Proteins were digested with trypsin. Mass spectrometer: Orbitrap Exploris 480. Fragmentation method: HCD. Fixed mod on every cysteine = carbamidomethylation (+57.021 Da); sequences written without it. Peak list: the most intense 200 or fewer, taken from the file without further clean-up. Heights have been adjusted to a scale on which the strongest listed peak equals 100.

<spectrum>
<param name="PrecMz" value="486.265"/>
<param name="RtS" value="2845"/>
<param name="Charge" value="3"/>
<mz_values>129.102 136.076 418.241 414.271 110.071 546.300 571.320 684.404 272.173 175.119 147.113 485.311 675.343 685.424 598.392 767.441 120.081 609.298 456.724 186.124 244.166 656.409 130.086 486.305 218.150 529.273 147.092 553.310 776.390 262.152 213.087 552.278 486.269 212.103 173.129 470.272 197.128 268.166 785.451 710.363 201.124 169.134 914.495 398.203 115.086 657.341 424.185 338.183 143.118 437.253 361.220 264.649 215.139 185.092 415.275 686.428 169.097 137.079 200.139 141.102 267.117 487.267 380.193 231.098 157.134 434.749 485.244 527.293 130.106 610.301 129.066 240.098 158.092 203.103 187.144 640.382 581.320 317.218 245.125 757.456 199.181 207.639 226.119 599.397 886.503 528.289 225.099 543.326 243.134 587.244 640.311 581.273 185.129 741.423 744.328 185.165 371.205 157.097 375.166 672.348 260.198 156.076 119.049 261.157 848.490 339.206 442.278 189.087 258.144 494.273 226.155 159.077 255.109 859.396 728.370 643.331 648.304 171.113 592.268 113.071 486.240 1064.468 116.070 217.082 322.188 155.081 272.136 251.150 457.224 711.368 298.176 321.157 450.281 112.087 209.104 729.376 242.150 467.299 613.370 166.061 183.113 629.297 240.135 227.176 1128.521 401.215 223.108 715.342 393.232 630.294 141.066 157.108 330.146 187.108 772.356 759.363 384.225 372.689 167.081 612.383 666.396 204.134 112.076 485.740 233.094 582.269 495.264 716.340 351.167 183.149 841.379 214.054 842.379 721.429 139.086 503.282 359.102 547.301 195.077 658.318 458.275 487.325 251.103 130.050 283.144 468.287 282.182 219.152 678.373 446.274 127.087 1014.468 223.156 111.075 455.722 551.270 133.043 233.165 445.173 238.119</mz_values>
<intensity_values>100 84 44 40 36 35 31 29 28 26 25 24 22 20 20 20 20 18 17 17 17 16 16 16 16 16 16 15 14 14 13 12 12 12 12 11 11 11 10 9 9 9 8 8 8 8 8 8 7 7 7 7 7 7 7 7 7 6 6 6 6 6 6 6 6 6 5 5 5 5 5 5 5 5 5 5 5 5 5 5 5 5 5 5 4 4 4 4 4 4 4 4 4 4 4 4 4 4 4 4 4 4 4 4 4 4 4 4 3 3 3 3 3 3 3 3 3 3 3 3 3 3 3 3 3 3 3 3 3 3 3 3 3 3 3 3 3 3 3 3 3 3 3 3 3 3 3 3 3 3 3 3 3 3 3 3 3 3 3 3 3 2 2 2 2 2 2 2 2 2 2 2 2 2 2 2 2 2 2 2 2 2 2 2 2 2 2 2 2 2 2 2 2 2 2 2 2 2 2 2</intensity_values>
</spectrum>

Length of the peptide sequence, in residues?
Number of residues: 14.

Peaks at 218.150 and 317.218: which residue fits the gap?
The observed gap, 99.068, agrees with the residue mass of valine (V), 99.068.

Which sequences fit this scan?
GKPDPNYSLAPVAK (near certain)

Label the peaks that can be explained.
y1 = 147.113, y2 = 218.150, y3 = 317.218, y4 = 414.271, y4 2+ = 207.639, y6 = 598.392, y7 = 685.424, y8 = 848.490, b2 = 186.124, b4 = 398.203, b6 = 609.298, b7 = 772.356, b8 = 859.396, y1-H2O = 129.102, y1-NH3 = 130.086, y2-H2O = 200.139, y2-NH3 = 201.124, b2-NH3 = 169.097, b4-H2O = 380.193, b6-NH3 = 592.268, b8-H2O = 841.379, precursor 3+ = 486.269, internal-APV = 268.166, internal-LAP = 282.182, internal-APVA = 339.206, internal-PNY = 375.166, internal-PDPN = 424.185, internal-PDPNY = 587.244, imm. Y = 136.076, y1-H2O 13C = 130.106, imm. Y 13C = 137.079, y2 13C = 219.152, y4 13C = 415.275, y6 13C = 599.397, b6 13C = 610.301, y7 13C = 686.428, b8-H2O 13C = 842.379

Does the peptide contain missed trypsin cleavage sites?
None were missed.

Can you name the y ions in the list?
y1, y2, y3, y4, y6, y7 and y8.

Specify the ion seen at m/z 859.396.
Ion: b8. m/z: 859.396. Corresponds to the first 8 residues (GKPDPNYS), charge 1+.

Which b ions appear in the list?
b2, b4, b6, b7 and b8.